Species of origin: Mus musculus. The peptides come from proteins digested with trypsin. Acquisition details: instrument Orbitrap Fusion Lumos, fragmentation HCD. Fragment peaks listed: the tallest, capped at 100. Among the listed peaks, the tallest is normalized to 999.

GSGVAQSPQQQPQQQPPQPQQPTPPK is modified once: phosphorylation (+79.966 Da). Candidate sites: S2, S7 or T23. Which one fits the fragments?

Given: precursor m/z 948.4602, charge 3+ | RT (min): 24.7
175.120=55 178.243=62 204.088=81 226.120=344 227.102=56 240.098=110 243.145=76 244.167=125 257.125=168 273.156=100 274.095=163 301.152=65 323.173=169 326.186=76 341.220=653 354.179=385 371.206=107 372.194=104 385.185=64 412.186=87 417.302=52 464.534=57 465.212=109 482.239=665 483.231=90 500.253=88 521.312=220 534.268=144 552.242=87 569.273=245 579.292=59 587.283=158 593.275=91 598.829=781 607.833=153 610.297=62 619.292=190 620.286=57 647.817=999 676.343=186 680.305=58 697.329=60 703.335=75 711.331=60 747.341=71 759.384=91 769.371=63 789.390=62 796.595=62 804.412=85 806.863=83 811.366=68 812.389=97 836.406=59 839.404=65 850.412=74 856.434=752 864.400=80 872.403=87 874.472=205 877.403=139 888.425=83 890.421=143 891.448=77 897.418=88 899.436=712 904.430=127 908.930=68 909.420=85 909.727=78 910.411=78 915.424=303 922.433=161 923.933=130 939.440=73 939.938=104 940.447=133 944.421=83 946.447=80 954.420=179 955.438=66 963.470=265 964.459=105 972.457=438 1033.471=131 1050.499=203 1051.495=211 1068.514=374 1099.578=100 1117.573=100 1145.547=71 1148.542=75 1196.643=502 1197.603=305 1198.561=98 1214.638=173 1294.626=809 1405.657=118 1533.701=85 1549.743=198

T23 carries the modification: GSGVAQSPQQQPQQQPPQPQQPT(+79.97)PPK. The evidence from y11^2+ at 647.817, y8 at 972.457 and y11 at 1294.626 fits T23 and not S7. Fits T23, not S2: y11^2+ at 647.817, y8 at 972.457 and y11 at 1294.626.

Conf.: high, 98%
Marked peaks: int(PQ) at 226.120, y2 at 244.167, int(QQ) at 257.125, a4 at 273.156, b4 at 301.152, int(QPP) at 323.173, y3 at 341.220, b5-H2O at 354.179, b5 at 372.194, int(QQQ) at 385.185, b6-H2O at 482.239, b6-NH3 at 483.231, b6 at 500.253, y5-H3PO4 at 521.312, b7-H2O at 569.273, int(PQQQP) at 579.292, b7 at 587.283, y11-H3PO4^2+ at 598.829, y5 at 619.292, y11^2+ at 647.817, int(PQQQPP) at 676.343, y12-NH3^2+ at 703.335, y6 at 747.341, b9 at 812.389, y8-H3PO4 at 874.472, y15^2+ at 888.425, b10-H2O at 922.433, b10 at 940.447, y8-NH3 at 955.438, y8 at 972.457, b11-H2O at 1050.499, b11-NH3 at 1051.495, b11 at 1068.514, y10-H3PO4 at 1099.578, b12-NH3 at 1148.542, y11-H3PO4 at 1196.643, y11 at 1294.626, y12-NH3 at 1405.657, y13-NH3 at 1533.701, b15 at 1549.743